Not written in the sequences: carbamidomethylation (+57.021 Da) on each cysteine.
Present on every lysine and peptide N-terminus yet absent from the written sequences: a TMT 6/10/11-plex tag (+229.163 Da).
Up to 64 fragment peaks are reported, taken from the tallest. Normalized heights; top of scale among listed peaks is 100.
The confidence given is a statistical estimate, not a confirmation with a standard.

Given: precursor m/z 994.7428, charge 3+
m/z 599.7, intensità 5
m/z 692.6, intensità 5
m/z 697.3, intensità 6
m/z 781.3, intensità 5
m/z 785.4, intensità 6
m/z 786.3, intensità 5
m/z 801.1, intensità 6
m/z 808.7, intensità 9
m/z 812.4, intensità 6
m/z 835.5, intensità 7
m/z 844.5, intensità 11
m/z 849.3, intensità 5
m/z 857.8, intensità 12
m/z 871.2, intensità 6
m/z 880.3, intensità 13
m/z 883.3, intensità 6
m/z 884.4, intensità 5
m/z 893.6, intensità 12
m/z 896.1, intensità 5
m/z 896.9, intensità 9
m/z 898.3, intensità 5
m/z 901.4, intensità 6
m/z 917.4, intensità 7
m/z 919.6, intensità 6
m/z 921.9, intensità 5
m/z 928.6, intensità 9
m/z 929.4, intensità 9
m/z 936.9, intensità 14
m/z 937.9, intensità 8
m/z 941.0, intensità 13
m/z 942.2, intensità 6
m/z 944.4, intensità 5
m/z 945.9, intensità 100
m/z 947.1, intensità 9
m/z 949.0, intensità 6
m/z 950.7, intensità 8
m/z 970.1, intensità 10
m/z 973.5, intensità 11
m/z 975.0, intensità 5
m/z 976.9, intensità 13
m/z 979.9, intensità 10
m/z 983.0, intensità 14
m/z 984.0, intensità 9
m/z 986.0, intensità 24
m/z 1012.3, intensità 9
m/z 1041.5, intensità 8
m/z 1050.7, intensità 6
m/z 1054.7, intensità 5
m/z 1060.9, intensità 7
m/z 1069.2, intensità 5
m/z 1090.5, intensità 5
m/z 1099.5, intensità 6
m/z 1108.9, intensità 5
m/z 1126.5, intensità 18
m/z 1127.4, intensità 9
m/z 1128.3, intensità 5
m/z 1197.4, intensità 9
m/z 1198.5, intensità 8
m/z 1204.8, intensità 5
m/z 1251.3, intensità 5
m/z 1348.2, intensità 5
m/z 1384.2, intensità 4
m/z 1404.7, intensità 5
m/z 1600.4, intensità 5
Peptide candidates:
1) VQEAQDSDSDS[Phospho]EGGAAGGEADM[Oxidation]DFLR | 45%
2) VQEAQDS[Phospho]DSDSEGGAAGGEADM[Oxidation]DFLR | 30%
3) VQEAQDSDS[Phospho]DSEGGAAGGEADM[Oxidation]DFLR | 25%
The site of the modification is ambiguous.
From protein: NAD-dependent protein deacetylase sirtuin-2 (SIRT2, Q8IXJ6)
Organism: Homo sapiens
Observed mass: 2981.207 Da
Fragment assignments for the first candidate: 697.3 [y5] | 812.4 [y6] | 1012.3 [y8] | 1069.2 [y9] | 1126.5 [y10] | 1197.4 [y11] | 941.0 [y18++] | 1099.5 [y21++] | 785.4 [b5] | 1600.4 [b12] | 857.8 [b14++] | 893.6 [b15++] | 928.6 [b16++] | 986.0 [b18++] | 1348.2 [b24++] | 808.7 [b14-H3PO4++] | 844.5 [b15-H3PO4++] | 880.3 [b16-H3PO4++] | 936.9 [b18-H3PO4++] | 976.9 [b18-H2O++] | 1127.4 [y10 iso1] | 1198.5 [y11 iso1]

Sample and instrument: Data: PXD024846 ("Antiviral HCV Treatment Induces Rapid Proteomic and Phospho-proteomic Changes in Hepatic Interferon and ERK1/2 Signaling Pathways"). The origin of the sample is Homo sapiens. Sample details: material: liver biopsy; clinical group: chronic hepatitis C virus infection; treatment: before and after direct-acting antiviral therapy mixed in TMT plex. What were the spectra measured on? Orbitrap Fusion. Fragment masses are of low resolution, good to about 0.5 m/z.